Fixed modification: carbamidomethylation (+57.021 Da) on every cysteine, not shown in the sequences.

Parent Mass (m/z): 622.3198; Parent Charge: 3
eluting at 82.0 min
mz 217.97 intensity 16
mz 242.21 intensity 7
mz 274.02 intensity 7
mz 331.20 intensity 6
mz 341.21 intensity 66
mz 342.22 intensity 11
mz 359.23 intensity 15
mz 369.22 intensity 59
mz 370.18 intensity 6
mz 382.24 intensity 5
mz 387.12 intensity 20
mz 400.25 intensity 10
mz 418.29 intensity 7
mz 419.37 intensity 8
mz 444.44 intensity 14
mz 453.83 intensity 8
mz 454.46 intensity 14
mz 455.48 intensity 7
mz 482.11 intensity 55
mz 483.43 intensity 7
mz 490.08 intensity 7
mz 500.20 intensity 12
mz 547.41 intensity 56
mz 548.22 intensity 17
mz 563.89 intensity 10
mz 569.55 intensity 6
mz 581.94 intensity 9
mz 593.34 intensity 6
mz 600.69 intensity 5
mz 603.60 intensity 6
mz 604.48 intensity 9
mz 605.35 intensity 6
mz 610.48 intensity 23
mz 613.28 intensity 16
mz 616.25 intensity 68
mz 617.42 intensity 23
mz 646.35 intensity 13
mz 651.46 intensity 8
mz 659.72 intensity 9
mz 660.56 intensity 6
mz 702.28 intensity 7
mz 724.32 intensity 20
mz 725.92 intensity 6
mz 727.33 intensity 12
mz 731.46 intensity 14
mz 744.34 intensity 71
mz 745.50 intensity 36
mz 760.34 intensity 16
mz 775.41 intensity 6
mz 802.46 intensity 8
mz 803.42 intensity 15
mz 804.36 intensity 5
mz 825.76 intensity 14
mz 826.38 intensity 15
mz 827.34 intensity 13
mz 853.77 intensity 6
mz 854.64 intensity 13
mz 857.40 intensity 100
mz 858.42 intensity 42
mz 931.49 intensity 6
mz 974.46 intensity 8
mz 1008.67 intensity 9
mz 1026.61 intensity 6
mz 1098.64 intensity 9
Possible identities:
1. SATSAQRPYQEVGAMIR 0.99
Modifications: none; Elemental formula: C78H129N25O26S; Calculated monoisotopic mass: 1863.9261 Da; Precursor mass error: +6.1 ppm; Intensity explained: 31%; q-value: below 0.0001; Source protein: Uxu operon transcriptional regulator (uxuR, P39161); Observed mass: 1863.938 Da; Order not shown by the fragments: S1-T3, Q6-R7, P8-Y9, G13-A14, M15-R17
Annotation:
prec-H2O+++	616.25
y5	547.41
b9++	482.11
b11++	610.48
y12++ or b14++	724.32
y5 13C	548.22
y13++	760.34
y14++	803.42
y6	646.35
b8++ or b5-H2O	400.25
b12++	659.72
y3	419.37
b7	702.28
b3-H2O	242.21
b5	418.29
y12+++	483.43
y7	775.41

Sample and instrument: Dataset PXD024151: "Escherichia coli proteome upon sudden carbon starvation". Species of origin: Escherichia coli. Sample details: material: cells. Proteins were digested with trypsin. Spectra were recorded on LTQ Orbitrap Elite using CID fragmentation. Fragments were measured at unit resolution, so match them within 0.5 m/z.